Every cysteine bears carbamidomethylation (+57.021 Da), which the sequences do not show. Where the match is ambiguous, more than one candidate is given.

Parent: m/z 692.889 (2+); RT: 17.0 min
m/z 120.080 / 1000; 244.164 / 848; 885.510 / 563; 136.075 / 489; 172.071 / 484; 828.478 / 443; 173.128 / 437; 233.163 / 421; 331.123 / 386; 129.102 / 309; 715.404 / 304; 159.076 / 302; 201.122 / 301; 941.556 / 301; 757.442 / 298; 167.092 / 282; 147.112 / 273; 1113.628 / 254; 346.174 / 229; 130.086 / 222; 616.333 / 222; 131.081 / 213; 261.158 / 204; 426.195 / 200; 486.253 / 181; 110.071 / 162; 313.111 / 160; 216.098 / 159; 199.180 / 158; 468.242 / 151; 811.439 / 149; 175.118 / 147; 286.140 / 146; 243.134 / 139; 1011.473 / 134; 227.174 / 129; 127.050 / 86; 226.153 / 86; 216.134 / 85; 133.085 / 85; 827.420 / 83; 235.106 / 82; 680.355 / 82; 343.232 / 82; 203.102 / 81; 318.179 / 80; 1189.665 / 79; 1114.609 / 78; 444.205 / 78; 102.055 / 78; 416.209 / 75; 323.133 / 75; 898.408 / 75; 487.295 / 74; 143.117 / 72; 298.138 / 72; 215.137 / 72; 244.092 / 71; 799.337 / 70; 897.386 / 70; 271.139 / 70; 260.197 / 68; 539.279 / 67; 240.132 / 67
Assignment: SAGDLLAVESVVPK
Certainty: near certain
Chemical formula: C61H105N15O21; Matched intensity: 37%; Bond coverage: 9 of 13; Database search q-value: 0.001; Organism: Dictyostelium discoideum; Precursor neutral mass: 1383.763 Da
Peaks accounted for:
m/z 120.080 / 1000 (unassigned); 244.164 / 848 (y2); 885.510 / 563 (unassigned); 136.075 / 489 (unassigned); 172.071 / 484 (unassigned); 828.478 / 443 (y8); 173.128 / 437 (unassigned); 233.163 / 421 (unassigned); 331.123 / 386 (b4); 129.102 / 309 (y1-H2O); 715.404 / 304 (unassigned); 159.076 / 302 (b2); 201.122 / 301 (unassigned); 941.556 / 301 (y9); 757.442 / 298 (y7); 167.092 / 282 (unassigned); 147.112 / 273 (y1); 1113.628 / 254 (unassigned); 346.174 / 229 (unassigned); 130.086 / 222 (y1-NH3); 616.333 / 222 (unassigned); 131.081 / 213 (a2); 261.158 / 204 (unassigned); 426.195 / 200 (b5-H2O); 486.253 / 181 (unassigned); 110.071 / 162 (unassigned); 313.111 / 160 (b4-H2O); 216.098 / 159 (b3); 199.180 / 158 (unassigned); 468.242 / 151 (unassigned); 811.439 / 149 (unassigned); 175.118 / 147 (unassigned); 286.140 / 146 (int. GDL); 243.134 / 139 (unassigned); 1011.473 / 134 (unassigned); 227.174 / 129 (unassigned); 127.050 / 86 (unassigned); 226.153 / 86 (y2-H2O); 216.134 / 85 (unassigned); 133.085 / 85 (unassigned); 827.420 / 83 (unassigned); 235.106 / 82 (unassigned); 680.355 / 82 (unassigned); 343.232 / 82 (y3); 203.102 / 81 (unassigned); 318.179 / 80 (unassigned); 1189.665 / 79 (unassigned); 1114.609 / 78 (unassigned); 444.205 / 78 (b5); 102.055 / 78 (Imm-E); 416.209 / 75 (a5); 323.133 / 75 (unassigned); 898.408 / 75 (unassigned); 487.295 / 74 (unassigned); 143.117 / 72 (unassigned); 298.138 / 72 (unassigned); 215.137 / 72 (unassigned); 244.092 / 71 (int. AGD); 799.337 / 70 (unassigned); 897.386 / 70 (unassigned); 271.139 / 70 (unassigned); 260.197 / 68 (unassigned); 539.279 / 67 (b6-H2O); 240.132 / 67 (unassigned)

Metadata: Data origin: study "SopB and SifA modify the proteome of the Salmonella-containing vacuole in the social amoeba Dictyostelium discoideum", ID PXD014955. The study's record names Dictyostelium discoideum and Salmonella enterica subsp. enterica serovar Typhimurium str. 14028S. Sample details: fraction: gel slice 3. The peptides come from proteins digested with trypsin. Spectra from Q Exactive, fragmentation method HCD.